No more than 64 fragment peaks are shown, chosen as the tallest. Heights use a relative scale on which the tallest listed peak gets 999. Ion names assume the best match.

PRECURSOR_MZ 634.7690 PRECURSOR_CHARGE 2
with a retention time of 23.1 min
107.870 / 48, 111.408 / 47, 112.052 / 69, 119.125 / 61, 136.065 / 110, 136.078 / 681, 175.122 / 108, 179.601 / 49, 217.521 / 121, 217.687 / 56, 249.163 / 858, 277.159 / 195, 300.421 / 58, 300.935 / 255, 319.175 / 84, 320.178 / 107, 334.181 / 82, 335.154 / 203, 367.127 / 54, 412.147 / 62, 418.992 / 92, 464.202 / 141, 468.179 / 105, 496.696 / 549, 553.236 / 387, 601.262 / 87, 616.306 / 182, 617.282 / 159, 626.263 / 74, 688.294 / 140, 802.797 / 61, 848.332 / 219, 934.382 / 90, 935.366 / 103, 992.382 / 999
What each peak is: 136.078 -> Y immonium | 175.122 -> y1+ | 249.163 -> a2+ | 277.159 -> b2+ | 334.181 -> b3+ | 335.154 -> y2+ | 464.202 -> y3+ | 468.179 -> y7++ | 496.696 -> y8++ | 553.236 -> y9++ | 601.262 -> y4+ | 626.263 -> parent-NH3++ | 688.294 -> y5+ | 848.332 -> y6+ | 934.382 -> b8+ | 935.366 -> y7+ | 992.382 -> y8+
ID: YLGSC(cam)SHEC(cam)R (confidence 0.99)
PTMs: carbamidomethylation on C5 and carbamidomethylation on C9
Error: +12.6 ppm
Share of listed intensity explained: 75%
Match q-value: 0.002
Source protein: tRNA uridine(34) hydroxylase (ybfQ, A0A1D2JTH6)
Protein positions: 282-291
Protein's organism: Brochothrix thermosphacta
Order taken from the database: none

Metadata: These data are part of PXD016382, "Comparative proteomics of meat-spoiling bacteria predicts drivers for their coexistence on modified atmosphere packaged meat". Conditions of this sample: material: bacterial cells; medium: meat simulation medium; time: exponential growth phase. The protease here was trypsin. Spectra were recorded on Q Exactive HF-X using HCD fragmentation.